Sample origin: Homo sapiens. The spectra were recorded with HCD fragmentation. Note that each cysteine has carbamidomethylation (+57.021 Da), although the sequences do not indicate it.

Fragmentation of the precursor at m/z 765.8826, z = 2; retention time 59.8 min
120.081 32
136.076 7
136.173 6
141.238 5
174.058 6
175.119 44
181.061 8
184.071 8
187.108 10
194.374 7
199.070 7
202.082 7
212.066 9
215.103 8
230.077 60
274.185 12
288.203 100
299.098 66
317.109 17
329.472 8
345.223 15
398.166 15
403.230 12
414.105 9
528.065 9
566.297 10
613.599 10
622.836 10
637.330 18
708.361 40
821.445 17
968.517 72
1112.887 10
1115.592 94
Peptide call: NDSVFFLAAYDLR
ID confidence: 99%
Mods: none
Monoisotopic mass: 1529.7514 Da
Precursor error: -0.5 ppm
Share of listed intensity explained: 82%
Cleavages seen: 11 of 12
From protein: Tubulin-specific chaperone C (TBCC, Q15814)
Protein positions: 99-111
Protein's organism: Homo sapiens
Order taken from the database: N1-D2
Ion assignments:
mz,ion
120.081,imm(F)
136.076,imm(Y)
175.119,y1
187.108,internal SV
202.082,a2
212.066,b2-H2O
230.077,b2
288.203,y2
299.098,b3-H2O
317.109,b3
398.166,b4-H2O
403.230,y3
566.297,y4
637.330,y5
708.361,y6
821.445,y7
968.517,y8
1115.592,y9